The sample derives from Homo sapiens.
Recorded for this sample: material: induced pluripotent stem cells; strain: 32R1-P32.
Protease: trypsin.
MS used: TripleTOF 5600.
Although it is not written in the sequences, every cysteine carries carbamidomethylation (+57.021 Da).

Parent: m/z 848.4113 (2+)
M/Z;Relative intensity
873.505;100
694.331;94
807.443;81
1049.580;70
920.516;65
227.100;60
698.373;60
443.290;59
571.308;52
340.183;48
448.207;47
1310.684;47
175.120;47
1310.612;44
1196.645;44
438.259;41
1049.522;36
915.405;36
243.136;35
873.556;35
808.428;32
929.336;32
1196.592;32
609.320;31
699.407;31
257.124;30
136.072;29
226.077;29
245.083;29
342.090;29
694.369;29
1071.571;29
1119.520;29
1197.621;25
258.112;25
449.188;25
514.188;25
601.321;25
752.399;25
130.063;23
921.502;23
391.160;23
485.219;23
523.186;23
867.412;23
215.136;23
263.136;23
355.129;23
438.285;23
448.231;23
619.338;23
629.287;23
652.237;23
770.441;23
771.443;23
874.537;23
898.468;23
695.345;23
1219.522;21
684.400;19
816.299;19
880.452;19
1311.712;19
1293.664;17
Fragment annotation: 175.12 [y1]; 694.37 [y6]; 807.44 [y7]; 920.52 [y8]; 1049.58 [y9]; 1196.65 [y10]; 1310.68 [y11]; 258.11 [b3]; 1293.66 [y11-17]
Suggested sequence: EAGQNFEIIFVSADR
Assignment confidence: very high, 99%
Runners-up: n/a
Mods: none
Molecular formula: C75H114N20O25
Monoisotopic mass: 1694.8264 Da
Error: -10.8 ppm
Matched intensity: 19%
Cleavages seen: 8 of 14
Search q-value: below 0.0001
Protein: Nucleoredoxin (NXN, Q6DKJ4)
Residues: 224-238
Taxon: Homo sapiens
Order taken from the database: E1-G3, F10-D14